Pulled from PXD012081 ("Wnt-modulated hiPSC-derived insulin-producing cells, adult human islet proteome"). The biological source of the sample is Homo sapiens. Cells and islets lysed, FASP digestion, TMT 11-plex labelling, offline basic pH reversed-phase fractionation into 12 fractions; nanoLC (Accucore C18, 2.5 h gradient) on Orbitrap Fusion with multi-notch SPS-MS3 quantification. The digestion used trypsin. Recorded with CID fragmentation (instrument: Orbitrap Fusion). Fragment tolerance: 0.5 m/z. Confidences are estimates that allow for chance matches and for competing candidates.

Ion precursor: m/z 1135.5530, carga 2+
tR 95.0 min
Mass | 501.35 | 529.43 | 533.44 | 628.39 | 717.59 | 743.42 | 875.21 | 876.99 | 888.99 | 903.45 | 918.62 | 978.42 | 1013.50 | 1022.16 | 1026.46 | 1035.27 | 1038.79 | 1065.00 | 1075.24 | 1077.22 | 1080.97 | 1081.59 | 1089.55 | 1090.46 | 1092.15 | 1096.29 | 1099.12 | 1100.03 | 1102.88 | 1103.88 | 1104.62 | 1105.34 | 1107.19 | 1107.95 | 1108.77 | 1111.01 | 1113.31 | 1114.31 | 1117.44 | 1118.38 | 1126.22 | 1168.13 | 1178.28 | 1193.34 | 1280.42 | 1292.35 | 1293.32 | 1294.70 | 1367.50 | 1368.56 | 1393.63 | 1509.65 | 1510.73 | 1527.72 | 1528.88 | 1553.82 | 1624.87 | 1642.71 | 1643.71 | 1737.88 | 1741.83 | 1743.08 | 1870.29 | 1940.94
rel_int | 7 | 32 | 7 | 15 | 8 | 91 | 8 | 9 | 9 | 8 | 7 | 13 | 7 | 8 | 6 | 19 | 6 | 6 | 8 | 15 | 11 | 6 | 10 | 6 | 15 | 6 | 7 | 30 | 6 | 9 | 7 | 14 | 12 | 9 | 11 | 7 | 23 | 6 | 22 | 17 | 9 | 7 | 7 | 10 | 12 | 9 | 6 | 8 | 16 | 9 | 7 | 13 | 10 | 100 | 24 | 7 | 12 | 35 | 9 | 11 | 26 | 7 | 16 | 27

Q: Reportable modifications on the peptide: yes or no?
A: Yes. The peptide carries the following: a TMT 6/10/11-plex tag on the N-terminus, carbamidomethylation on C6 and carbamidomethylation on C12.

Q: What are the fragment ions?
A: 501.35 a3 | 529.43 b3 | 533.44 y5 | 628.39 b4 | 717.59 y7 | 743.42 b5 | 903.45 b6 | 978.42 y9 | 1280.42 y12 | 1367.50 y13 | 1368.56 y13 iso1 | 1393.63 b11 | 1509.65 y14-H2O | 1510.73 y14-H2O iso1 | 1527.72 y14 | 1528.88 y14 iso1 | 1553.82 b12 | 1624.87 b13 | 1642.71 y15 | 1643.71 y15 iso1 | 1737.88 b14 | 1741.83 y16

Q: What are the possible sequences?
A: (+229.16)-VAEVDC(+57.02)SSTNTC(+57.02)ALSGLTR (almost certain, 99%)

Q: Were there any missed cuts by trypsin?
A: None.

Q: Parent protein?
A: Guanine nucleotide exchange factor for Rab-3A (RAB3IL1, Q8TBN0), residues 291 to 309.

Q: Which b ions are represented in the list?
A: b3, b4, b5, b6, b11, b12, b13 and b14.